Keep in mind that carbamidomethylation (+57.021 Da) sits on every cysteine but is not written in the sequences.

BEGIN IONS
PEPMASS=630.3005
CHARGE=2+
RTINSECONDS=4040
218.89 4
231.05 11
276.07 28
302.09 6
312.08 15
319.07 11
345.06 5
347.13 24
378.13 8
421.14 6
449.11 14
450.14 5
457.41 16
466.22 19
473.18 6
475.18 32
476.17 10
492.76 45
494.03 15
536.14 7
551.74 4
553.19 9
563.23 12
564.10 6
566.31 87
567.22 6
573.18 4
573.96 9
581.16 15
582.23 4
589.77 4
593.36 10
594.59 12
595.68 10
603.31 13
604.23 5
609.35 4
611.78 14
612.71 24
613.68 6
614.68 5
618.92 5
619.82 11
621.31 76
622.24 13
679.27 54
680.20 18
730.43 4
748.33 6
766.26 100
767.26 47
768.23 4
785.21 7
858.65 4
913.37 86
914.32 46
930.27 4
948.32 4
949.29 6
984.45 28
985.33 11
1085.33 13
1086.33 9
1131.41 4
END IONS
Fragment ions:
y6 766.26
y9^2+ 566.31
y7 913.37
prec-H2O^2+ 621.31
y5 679.27
y6 M+1 767.26
y7 M+1 914.32
y8^2+ 492.76
y3 475.18
b3 276.07
y8 984.45
b4 347.13
a5 466.22
y5 M+1 680.20
y7^2+ 457.41
y2 312.08
b5 494.03
b6 581.16
b10 1085.33
y4 622.24
b6-H2O 563.23
y8 M+1 985.33
a4 319.07
a6 553.19
b10 M+1 1086.33
b8 785.21
b6-H2O M+1 564.10
y6-H2O 748.33
b9 948.32
y9 1131.41
b9-H2O 930.27
b6 M+1 582.23
Shortlist: {"GAFAFSGFYHR": "99%"}
Modifications: none | Chemical formula: C61H78N16O14 | Monoisotopic mass: 1258.5883 Da | Precursor mass error: -1.5 ppm | Cleavages seen: 9 of 10 | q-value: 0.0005 | Observed mass: 1258.586 Da | Order taken from the database: G1-A2

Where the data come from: The analysed material came from Pieris rapae rapae. Recorded for this sample: health: wild-caught adult male. Protein digestion was performed with trypsin. How were the spectra acquired? On Orbitrap Fusion Lumos, using CID. MS2 resolution: low (0.5 m/z tolerance).